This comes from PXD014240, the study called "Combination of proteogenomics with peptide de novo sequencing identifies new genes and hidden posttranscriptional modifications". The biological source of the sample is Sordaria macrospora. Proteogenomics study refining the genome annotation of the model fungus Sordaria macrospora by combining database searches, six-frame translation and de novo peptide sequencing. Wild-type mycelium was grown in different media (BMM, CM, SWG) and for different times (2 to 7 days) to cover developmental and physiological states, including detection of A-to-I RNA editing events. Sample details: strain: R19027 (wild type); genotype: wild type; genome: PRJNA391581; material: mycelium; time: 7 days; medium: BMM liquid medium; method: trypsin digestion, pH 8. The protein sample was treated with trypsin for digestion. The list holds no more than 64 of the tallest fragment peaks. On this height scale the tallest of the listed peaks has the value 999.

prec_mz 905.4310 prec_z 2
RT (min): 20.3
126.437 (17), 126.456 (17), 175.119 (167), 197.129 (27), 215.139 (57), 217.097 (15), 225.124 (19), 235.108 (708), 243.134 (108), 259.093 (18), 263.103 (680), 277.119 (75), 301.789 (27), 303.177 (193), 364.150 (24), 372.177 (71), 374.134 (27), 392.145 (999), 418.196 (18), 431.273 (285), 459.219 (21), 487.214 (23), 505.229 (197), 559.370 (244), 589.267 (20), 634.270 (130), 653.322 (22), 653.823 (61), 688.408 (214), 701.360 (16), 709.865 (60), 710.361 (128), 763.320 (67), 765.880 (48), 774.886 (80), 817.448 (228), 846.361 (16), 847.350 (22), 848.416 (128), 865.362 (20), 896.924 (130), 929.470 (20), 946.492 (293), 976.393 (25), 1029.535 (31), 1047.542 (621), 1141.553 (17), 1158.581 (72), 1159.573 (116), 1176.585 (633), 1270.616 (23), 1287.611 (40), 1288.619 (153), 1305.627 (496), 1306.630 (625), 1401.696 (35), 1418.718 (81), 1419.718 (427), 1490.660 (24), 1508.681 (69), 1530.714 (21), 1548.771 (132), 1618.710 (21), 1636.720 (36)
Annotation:
175.12	y1
303.18	y2
431.27	y3
559.37	y4
688.41	y5
817.45	y6
946.49	y7
1047.54	y8
1176.59	y9
1305.63	y10
653.32	y10 2+
1418.72	y11
709.87	y11 2+
263.10	b2
392.15	b3
505.23	b4
634.27	b5
763.32	b6
929.47	y7-NH3
1029.54	y8-H2O
1158.58	y9-H2O
1159.57	y9-NH3
1287.61	y10-H2O
1288.62	y10-NH3
1401.70	y11-NH3
1530.71	y12-NH3
765.88	y12-NH3 2+
374.13	b3-H2O
487.21	b4-H2O
846.36	b7-H2O
1490.66	b12-NH3
1618.71	b13-NH3
235.11	a2
364.15	a3
896.92	prec-NH3 2+
215.14	EL-CO internal
225.12	EL-H2O internal
243.13	EL internal
259.09	EE internal
277.12	FE internal
372.18	ELE internal
1306.63	y10 isotope
Sequence: DFELEETEEEKKQR
Chance of being right: 99%
Molecular formula: C76H120N20O31; Calculated mass: 1808.8428 Da; Error: +2.5 ppm; Share of listed intensity explained: 86%; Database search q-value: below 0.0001; Organism: Sordaria macrospora; Precursor neutral mass: 1808.847 Da